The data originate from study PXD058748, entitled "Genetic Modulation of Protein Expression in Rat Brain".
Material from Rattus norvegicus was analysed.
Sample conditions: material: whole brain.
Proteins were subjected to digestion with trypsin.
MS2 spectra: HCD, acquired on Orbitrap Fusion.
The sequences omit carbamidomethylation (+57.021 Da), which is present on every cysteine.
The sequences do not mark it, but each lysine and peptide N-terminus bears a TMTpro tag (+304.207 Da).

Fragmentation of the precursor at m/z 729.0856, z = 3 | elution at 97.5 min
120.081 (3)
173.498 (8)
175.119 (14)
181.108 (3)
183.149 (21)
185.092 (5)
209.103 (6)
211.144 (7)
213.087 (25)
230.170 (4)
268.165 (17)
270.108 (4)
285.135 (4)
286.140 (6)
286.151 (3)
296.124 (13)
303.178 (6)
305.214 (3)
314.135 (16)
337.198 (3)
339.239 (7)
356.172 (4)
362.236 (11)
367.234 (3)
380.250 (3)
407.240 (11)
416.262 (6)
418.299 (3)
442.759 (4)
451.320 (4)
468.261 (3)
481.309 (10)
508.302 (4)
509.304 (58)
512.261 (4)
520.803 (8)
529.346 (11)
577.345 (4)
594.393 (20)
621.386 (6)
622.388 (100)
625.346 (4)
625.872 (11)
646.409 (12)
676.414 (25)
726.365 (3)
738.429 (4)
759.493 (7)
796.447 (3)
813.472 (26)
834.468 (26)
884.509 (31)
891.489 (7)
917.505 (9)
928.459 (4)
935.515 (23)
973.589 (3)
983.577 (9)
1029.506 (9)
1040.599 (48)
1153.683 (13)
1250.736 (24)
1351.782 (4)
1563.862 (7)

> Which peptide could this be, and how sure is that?
GFIPDTPIGVAHFLLQR (prob. 0.99)

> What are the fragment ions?
y1 175.12
y2 303.18
y3 416.26
y4 529.35
y5 676.41
y6 813.47
y6(2+) 407.24
y7 884.51
y7(2+) 442.76
y8 983.58
y9 1040.60
y9(2+) 520.80
y10 1153.68
y10(2+) 577.35
y11 1250.74
y11(2+) 625.87
y12 1351.78
y14 1563.86
b1 362.24
b2 509.30
b3 622.39
b5 834.47
b6 935.52
y2-NH3 286.15
y6-NH3 796.45
b6-H2O 917.51
a2 481.31
a3 594.39
internal-AH-CO 181.11
internal-IP-CO 183.15
internal-PD-CO 185.09
internal-AH 209.10
internal-IP 211.14
internal-PD 213.09
internal-PIG 268.17
internal-HF 285.14
internal-PDT-H2O 296.12
internal-PDT 314.14
internal-AHF 356.17
internal-PIGV 367.23
F immonium 120.08
cleaved tag 305.21
Further peaks fit a co-eluting peptide: IVEIVDAITTTAQSHQR, charge 3, m/z 729.41; its peaks: b3 646.41, y6 726.37, b4 759.49, y8 928.46, b6 973.59, y9 1029.51